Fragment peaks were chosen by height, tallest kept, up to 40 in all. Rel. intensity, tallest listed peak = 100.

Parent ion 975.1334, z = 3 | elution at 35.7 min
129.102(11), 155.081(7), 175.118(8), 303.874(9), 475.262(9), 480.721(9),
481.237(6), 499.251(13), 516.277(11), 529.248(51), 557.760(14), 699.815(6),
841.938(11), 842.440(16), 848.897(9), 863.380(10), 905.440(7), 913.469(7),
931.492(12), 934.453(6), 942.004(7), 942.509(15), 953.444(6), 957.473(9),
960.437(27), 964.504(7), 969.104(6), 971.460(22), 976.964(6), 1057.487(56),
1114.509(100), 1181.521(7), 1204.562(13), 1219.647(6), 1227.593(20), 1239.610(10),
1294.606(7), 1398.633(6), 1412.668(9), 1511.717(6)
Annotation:
175.118	y(1)
475.262	y(4)
863.380	y(8)
960.437	y(9)
480.721	y(9)++
1057.487	y(10)
529.248	y(10)++
1114.509	y(11)
557.760	y(11)++
1227.593	y(12)
1412.668	y(14)
976.964	y(20)++
1204.562	y(24)++
516.277	b(5)
971.460	b(9)
1398.633	b(14)
699.815	b(14)++
1511.717	b(15)
848.897	b(17)++
905.440	b(18)++
499.251	b(5)-NH3
953.444	b(9)-H2O
155.081	internal PG
Top hit: KATTNPPC(cam)TPGSEGLGQIGPPGSEDSNVR
Assignment confidence: fairly confident
Close rivals: none close
PTMs: carbamidomethylation on C8
Formula: C120H195N37O46S
Precursor error: +0.2 ppm
Cleavages seen: 11 of 28
Species: Homo sapiens
Order not shown by the fragments: K1-N5, P6-T9, P10-G14, G16-Q17, G22-D25, S26-V28

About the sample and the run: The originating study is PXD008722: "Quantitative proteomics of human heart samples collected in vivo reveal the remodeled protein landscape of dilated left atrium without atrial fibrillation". The sample originates from Homo sapiens. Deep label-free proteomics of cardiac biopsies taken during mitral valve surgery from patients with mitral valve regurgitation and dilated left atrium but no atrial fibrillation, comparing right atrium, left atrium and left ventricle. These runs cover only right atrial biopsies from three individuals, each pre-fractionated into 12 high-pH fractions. Conditions of this sample: material: right atrium biopsy; clinical group: mitral valve regurgitation; fraction: 4. Digested with trypsin. Spectra were acquired by HCD fragmentation; the instrument was Q Exactive.